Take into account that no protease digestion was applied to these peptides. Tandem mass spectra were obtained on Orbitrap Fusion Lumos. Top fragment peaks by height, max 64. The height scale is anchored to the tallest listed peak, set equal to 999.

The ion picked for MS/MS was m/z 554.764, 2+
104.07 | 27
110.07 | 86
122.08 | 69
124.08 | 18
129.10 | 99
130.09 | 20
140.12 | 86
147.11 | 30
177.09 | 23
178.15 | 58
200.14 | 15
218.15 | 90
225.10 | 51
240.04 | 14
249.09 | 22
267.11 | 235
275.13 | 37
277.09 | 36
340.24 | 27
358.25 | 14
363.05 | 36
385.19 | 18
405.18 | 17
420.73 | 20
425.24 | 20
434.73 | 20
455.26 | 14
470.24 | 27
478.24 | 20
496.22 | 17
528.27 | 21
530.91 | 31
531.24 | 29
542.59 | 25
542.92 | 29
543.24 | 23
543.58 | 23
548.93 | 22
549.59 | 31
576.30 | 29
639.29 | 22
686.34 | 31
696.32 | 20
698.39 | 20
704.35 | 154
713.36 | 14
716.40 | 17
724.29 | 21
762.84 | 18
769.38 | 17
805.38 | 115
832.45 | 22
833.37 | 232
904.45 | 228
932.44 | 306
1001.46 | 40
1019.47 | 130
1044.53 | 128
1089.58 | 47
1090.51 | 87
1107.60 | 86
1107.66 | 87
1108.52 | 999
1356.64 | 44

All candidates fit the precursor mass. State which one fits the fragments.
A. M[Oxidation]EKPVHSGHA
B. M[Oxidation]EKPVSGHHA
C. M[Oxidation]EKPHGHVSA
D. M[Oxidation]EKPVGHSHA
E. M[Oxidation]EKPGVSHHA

Best fit: C
Matched b and y fragment ions: 5 for A, 5 for B, 11 for C, 5 for D and 5 for E.

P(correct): 99%
Matched peaks: 177.09 = y_2, 470.24 = y_5, 704.35 = y_7, 832.45 = y_8, 277.09 = b_2, 405.18 = b_3, 639.29 = b_5, 696.32 = b_6, 833.37 = b_7, 932.44 = b_8, 1019.47 = b_9, 686.34 = y_7-H2O, 769.38 = b_7-CH4SO, 1001.46 = b_9-H2O, 249.09 = a_2, 805.38 = a_7, 904.45 = a_8, 1108.52 = precursor, 528.27 = int. PHGHV, 110.07 = imm(H)